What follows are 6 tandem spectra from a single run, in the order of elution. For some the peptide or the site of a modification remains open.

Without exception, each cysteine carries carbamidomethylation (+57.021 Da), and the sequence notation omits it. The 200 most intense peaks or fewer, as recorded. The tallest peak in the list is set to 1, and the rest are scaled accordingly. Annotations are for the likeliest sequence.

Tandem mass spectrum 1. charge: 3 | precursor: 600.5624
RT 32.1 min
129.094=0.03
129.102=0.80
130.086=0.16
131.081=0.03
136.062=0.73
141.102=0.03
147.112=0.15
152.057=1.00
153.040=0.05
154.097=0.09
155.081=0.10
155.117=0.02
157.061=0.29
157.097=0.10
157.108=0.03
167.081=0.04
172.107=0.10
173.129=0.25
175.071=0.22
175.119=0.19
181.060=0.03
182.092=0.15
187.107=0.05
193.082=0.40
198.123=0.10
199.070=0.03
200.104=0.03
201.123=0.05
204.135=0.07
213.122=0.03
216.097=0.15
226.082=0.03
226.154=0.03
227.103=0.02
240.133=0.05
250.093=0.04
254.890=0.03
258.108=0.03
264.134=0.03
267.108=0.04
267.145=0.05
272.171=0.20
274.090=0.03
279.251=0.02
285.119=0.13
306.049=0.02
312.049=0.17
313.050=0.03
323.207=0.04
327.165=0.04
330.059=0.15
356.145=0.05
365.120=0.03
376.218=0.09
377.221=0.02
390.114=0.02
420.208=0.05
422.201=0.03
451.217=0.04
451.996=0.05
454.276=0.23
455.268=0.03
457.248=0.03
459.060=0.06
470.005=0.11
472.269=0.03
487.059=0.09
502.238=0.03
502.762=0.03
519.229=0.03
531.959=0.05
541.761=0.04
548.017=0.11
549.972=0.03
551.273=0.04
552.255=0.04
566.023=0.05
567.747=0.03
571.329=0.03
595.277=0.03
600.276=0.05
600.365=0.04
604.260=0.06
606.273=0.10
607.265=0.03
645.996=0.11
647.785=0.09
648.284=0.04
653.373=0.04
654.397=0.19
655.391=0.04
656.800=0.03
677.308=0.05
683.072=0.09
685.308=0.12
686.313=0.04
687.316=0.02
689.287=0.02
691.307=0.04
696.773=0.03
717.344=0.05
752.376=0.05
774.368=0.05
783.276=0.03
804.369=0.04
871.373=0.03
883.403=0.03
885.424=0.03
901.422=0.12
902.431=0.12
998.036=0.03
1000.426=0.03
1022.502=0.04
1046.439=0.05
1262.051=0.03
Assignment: no confident match

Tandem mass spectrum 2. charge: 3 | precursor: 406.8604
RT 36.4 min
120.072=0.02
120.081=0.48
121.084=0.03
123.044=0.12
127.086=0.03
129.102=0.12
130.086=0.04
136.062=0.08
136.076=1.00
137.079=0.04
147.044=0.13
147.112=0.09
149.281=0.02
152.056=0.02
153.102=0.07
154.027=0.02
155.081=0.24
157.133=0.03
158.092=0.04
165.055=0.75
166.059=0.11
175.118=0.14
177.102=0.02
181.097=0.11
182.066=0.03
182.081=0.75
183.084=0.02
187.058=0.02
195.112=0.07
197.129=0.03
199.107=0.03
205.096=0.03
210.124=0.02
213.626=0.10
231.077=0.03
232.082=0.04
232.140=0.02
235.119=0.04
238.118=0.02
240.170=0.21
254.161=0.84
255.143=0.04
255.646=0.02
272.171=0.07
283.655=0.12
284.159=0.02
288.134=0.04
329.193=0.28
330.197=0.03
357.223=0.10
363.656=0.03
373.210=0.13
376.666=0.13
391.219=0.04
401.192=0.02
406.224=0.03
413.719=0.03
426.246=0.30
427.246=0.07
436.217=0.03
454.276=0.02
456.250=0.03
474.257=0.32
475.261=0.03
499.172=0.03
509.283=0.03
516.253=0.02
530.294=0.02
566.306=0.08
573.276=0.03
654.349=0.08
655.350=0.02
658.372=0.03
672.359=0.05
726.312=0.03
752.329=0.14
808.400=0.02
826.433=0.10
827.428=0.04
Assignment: not identified

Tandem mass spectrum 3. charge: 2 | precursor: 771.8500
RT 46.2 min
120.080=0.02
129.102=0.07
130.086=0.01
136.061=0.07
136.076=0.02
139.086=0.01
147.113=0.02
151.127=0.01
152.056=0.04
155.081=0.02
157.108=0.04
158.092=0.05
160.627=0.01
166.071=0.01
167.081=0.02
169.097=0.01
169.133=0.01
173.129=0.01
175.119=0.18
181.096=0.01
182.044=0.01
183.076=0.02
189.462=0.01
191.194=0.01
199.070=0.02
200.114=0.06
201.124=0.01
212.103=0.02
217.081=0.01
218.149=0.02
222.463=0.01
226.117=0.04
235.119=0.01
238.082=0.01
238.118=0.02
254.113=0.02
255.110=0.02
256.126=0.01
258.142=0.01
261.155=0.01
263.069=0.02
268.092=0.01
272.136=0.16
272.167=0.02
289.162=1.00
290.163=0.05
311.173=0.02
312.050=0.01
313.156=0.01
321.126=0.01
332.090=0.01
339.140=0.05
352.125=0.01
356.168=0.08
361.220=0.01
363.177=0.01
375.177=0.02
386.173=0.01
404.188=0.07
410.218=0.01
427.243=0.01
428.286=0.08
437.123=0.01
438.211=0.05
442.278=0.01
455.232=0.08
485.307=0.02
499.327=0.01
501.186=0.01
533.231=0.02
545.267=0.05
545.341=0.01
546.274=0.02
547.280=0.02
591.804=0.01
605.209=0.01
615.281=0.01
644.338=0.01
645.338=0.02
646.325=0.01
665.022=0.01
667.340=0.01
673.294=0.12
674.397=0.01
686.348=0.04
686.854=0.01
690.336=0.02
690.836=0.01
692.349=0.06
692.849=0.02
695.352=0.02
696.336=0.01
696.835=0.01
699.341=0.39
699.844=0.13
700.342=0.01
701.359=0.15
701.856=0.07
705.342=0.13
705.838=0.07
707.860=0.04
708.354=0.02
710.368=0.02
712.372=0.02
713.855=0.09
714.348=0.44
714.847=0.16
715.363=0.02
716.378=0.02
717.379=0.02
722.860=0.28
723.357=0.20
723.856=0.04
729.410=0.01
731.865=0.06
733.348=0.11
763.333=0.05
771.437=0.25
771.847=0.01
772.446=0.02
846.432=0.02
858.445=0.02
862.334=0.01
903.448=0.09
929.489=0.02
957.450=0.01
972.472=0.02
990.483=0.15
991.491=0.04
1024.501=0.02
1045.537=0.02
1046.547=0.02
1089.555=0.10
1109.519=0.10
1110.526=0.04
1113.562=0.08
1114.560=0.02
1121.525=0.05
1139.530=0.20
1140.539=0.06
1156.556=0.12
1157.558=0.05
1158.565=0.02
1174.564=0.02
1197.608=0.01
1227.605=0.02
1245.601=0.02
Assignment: unassigned

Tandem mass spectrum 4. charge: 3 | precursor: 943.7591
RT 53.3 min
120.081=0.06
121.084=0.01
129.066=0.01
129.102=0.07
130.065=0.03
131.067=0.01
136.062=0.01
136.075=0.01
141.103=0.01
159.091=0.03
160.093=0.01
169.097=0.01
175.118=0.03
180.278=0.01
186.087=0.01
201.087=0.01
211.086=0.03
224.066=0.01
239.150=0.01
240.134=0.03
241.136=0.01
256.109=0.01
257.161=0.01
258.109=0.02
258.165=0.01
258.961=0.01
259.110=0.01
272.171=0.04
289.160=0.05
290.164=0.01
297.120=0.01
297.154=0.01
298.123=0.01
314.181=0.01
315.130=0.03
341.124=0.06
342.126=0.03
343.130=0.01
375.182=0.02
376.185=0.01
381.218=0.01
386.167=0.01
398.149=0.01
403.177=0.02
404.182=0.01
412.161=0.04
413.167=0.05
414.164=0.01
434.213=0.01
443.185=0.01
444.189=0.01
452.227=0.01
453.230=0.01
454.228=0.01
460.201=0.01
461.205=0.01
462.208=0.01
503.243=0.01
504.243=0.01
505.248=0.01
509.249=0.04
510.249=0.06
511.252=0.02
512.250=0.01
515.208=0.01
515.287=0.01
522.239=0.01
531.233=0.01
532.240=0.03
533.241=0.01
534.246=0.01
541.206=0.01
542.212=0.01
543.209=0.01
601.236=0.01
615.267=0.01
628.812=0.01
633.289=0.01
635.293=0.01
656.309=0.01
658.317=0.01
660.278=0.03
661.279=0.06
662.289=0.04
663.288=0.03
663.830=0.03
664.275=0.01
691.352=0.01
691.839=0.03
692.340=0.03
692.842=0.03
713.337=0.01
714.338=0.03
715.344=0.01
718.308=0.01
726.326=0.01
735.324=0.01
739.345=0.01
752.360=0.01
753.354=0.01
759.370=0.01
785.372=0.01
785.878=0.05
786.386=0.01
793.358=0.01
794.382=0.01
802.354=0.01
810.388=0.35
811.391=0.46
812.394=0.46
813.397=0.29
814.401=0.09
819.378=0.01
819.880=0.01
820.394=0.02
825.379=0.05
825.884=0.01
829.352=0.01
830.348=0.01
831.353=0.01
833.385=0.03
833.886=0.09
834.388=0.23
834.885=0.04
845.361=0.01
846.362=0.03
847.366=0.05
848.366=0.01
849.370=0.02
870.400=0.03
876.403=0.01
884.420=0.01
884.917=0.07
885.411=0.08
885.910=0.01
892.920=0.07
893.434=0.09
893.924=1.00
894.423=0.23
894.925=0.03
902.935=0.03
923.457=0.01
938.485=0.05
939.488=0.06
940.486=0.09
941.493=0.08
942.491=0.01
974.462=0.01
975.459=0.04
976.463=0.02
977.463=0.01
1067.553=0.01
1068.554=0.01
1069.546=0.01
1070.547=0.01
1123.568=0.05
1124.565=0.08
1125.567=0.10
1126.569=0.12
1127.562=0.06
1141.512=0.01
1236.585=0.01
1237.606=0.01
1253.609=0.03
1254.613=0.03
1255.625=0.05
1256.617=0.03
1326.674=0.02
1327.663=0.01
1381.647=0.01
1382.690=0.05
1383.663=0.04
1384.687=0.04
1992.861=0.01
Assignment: none found

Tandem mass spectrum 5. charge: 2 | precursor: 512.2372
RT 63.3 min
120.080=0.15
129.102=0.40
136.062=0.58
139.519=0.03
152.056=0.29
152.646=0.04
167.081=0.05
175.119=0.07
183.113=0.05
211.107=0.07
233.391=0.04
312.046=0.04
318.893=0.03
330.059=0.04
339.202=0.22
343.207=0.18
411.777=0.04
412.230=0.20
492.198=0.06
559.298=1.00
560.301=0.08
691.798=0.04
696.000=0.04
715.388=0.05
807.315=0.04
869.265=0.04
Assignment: unassigned

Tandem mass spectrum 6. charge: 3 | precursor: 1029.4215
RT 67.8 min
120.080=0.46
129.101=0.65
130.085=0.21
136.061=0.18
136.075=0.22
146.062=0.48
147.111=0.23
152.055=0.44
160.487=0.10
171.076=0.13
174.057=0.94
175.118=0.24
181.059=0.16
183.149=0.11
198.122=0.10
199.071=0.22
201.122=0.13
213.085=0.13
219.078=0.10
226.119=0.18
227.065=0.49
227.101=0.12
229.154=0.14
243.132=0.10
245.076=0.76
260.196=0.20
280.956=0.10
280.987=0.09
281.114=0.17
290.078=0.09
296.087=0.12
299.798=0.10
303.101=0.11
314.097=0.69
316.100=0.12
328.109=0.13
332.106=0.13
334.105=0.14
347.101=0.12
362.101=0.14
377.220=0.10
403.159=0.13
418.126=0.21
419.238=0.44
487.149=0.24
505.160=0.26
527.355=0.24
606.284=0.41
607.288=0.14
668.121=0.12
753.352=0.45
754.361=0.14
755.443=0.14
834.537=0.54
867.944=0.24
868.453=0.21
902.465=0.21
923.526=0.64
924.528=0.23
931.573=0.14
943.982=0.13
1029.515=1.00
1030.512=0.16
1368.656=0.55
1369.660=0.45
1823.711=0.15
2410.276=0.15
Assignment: no reliable match

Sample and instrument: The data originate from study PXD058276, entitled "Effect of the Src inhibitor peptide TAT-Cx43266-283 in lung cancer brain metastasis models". Sample: Mus musculus. Lysis in 8 M urea/HEPES with phosphatase inhibitors, reduction with DTT, alkylation with iodoacetamide, immobilized trypsin digestion, AssayMAP Bravo desalting and TiO2 phosphopeptide enrichment; LC-MS/MS on a Q Exactive. The sample: extract: phosphopeptides (titanium dioxide enrichment). Digestion protease: trypsin. Instrument: Q Exactive.